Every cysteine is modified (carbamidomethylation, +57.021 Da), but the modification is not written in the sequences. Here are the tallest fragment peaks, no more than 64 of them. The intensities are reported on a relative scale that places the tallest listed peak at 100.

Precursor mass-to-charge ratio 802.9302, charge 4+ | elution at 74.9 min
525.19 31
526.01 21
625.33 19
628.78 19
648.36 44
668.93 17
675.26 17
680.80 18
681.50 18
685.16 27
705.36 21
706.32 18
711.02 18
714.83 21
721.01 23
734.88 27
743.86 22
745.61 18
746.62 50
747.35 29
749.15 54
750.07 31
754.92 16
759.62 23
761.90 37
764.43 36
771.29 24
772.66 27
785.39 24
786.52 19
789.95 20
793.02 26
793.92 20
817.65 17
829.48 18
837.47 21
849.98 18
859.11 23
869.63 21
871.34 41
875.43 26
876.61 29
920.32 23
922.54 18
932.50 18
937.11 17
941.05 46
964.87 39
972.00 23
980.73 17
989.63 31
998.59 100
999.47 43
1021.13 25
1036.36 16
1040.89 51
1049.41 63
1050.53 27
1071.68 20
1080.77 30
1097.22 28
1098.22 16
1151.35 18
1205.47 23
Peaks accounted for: y(8) = 837.47, y(10) +PD = 1049.41, y(17)^2 = 871.34, b(14)^2 = 734.88, b(16)^2 +FT = 859.11, b(18)^2 +GV = 937.11, b(19)^2 +S = 980.73, b(21)^2 +VT = 1080.77, b(9)-17 = 922.54, y(10)+i = 1050.53
Top hit: TLAVKPLSETTDLVFTGVSVTPDPQDPGPVK (0.90)
Elemental formula: C144H234N34O48
Calculated monoisotopic mass: 3207.6915 Da
Bonds covered: 6 of 30
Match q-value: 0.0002
Precursor neutral mass: 3207.692 Da

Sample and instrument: Proteins were cut into peptides with trypsin. Which fragmentation method? CID. Fragment masses are of low resolution, good to about 0.5 m/z.